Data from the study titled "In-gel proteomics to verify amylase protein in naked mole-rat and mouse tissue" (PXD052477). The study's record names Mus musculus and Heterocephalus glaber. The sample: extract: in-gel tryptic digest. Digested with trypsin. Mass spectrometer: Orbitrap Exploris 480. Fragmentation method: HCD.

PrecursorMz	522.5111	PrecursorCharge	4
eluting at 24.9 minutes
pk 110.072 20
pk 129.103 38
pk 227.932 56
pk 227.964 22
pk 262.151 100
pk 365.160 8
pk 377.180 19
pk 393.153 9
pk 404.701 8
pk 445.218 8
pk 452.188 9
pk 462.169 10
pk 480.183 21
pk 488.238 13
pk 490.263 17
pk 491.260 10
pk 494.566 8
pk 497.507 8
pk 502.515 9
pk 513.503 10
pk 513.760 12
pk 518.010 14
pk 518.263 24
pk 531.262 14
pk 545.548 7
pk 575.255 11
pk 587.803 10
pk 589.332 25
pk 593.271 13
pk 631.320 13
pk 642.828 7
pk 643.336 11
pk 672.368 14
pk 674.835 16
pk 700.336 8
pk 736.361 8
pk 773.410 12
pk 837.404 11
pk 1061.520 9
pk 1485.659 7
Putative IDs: {"ESGHSLKSSLSHTM[Oxidation]VIDSR": "high, 99%"}
Modified residues: oxidation on M14; Calculated monoisotopic mass: 2086.0113 Da; Error: +1.9 ppm; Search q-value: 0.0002; Order not shown by the fragments: E1-K7, S11-H12, S18-R19
Annotated peaks:
* 110.072 = imm H
* 262.151 = y2+
* 377.180 = y3+
* 393.153 = b4-H2O+
* 404.701 = b8-H2O++
* 480.183 = b5-H2O+
* 490.263 = y4+
* 513.760 = b10++
* 518.010 = precursor-H2O++++
* 518.263 = precursor-NH3++++
* 531.262 = y9++
* 587.803 = y10++
* 589.332 = y5+
* 593.271 = b6-H2O+
* 631.320 = y11++
* 672.368 = y6-CH4SO+
* 674.835 = y12++
* 736.361 = y6+
* 837.404 = y7+
* 1061.520 = y9+